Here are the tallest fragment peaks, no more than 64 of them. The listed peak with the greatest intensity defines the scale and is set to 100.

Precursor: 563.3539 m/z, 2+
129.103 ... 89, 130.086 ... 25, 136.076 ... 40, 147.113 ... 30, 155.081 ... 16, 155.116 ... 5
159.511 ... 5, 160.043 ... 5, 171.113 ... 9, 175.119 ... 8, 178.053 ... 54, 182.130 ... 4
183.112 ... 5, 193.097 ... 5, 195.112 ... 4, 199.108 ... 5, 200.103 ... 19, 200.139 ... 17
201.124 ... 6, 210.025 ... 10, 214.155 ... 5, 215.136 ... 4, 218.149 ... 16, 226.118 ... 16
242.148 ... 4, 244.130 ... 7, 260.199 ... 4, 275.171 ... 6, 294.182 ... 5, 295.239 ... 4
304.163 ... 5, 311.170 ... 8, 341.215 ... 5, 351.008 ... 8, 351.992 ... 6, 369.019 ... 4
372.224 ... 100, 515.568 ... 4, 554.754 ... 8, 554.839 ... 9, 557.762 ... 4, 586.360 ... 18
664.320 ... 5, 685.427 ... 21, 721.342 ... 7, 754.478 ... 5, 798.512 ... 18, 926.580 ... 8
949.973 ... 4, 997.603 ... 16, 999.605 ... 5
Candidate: KAQLVTLPGAK [99%]
Modified residues: none
Molecular formula: C51H92N14O14
Theoretical neutral mass: 1124.6917 Da
Precursor mass error: +1.3 ppm
Share of listed intensity explained: 66%
Backbone bonds with an ion: 9 of 10
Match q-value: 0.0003
Neutral mass: 1124.693 Da
Annotated peaks:
129.103 ... 89 y1-18, 130.086 ... 25 y1-17, 136.076 ... 40 none, 147.113 ... 30 y1, 155.081 ... 16 PG internal, 155.116 ... 5 none
159.511 ... 5 none, 160.043 ... 5 none, 171.113 ... 9 none, 175.119 ... 8 none, 178.053 ... 54 none, 182.130 ... 4 b2-18
183.112 ... 5 b2-17, 193.097 ... 5 none, 195.112 ... 4 none, 199.108 ... 5 none, 200.103 ... 19 AQ internal, 200.139 ... 17 b2
201.124 ... 6 y2-17, 210.025 ... 10 none, 214.155 ... 5 QL-28 internal, 215.136 ... 4 none, 218.149 ... 16 y2, 226.118 ... 16 PGA internal
242.148 ... 4 QL internal, 244.130 ... 7 none, 260.199 ... 4 none, 275.171 ... 6 y3, 294.182 ... 5 none, 295.239 ... 4 none
304.163 ... 5 none, 311.170 ... 8 b3-17, 341.215 ... 5 none, 351.008 ... 8 none, 351.992 ... 6 none, 369.019 ... 4 none
372.224 ... 100 y4, 515.568 ... 4 none, 554.754 ... 8 none, 554.839 ... 9 p-17^2+, 557.762 ... 4 none, 586.360 ... 18 y6
664.320 ... 5 none, 685.427 ... 21 y7, 721.342 ... 7 none, 754.478 ... 5 b7, 798.512 ... 18 y8, 926.580 ... 8 y9
949.973 ... 4 none, 997.603 ... 16 y10, 999.605 ... 5 none

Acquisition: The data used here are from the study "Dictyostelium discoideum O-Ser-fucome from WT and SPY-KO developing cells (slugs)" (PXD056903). The sample comes from Dictyostelium discoideum. The sample: strain: AX3; genotype: wild type; treatment: immunoprecipitation with anti-O-Ser-fucose antibody; extract: anti-FOS immunoprecipitate. Protease used: trypsin. Which instrument and fragmentation? Q Exactive Plus and HCD.